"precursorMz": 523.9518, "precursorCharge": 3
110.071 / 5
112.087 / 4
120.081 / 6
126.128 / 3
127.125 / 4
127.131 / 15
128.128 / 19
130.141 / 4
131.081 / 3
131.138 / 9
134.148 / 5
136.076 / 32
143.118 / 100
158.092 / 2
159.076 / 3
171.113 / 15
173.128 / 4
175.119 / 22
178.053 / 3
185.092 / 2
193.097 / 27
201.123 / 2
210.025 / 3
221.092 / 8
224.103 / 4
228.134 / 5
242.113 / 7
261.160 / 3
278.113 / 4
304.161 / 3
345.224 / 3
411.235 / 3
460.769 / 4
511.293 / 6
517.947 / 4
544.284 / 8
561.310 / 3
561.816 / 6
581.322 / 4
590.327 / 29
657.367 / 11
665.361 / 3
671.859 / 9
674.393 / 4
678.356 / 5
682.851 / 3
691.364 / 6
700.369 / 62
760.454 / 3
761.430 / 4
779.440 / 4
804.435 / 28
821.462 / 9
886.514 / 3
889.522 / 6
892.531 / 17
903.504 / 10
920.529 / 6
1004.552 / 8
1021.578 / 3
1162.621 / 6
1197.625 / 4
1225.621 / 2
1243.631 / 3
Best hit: GIGYGTTVFITRER (0.99)
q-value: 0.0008; From protein: Meprin A subunit beta (Mep1b, Q61847); Residues: 555-568; Organism: Mus musculus; Neutral mass: 1568.834 Da
Ions assigned:
112.087,imm R-NH3
120.081,imm F
131.081,int. GT-CO
136.076,imm Y
143.118,a2
158.092,y1-NH3
159.076,int. GT
171.113,b2
173.128,int. TV-CO
175.119,y1
193.097,int. GY-CO
201.123,int. TV
221.092,int. GY
228.134,b3
261.160,int. FI
278.113,int. GYG
304.161,y2
411.235,y6++
460.769,y7++
511.293,y8++
517.947,parent-H2O+++
544.284,y4-NH3
561.310,y4
561.816,y9++
581.322,y10-H2O++
590.327,y10++
657.367,y5-NH3
671.859,y11++
674.393,y5
691.364,y12-H2O++
700.369,y12++
804.435,y6-NH3
821.462,y6
903.504,y7-NH3
920.529,y7
1004.552,y8-NH3
1021.578,y8
1162.621,y10-NH3

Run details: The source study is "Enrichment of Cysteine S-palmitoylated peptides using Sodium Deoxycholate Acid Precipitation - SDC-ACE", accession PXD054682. The study covers Acyrthosiphon pisum and Mus musculus. Conditions of this sample: material: tissue membrane protein fraction (pooled TMT mix of six tissues); tmt channels: kidney, heart, brain, liver, brown adipose tissue, white adipose tissue (2 replicates each), tissue mixture; extract: SDC-ACE enriched de-palmitoylated peptides; method: TMTpro labelling, high pH RP fractionation, Orbitrap Exploris 480, HCD; fraction: high pH fraction 02. enzyme=trypsin. Frag. method: HCD.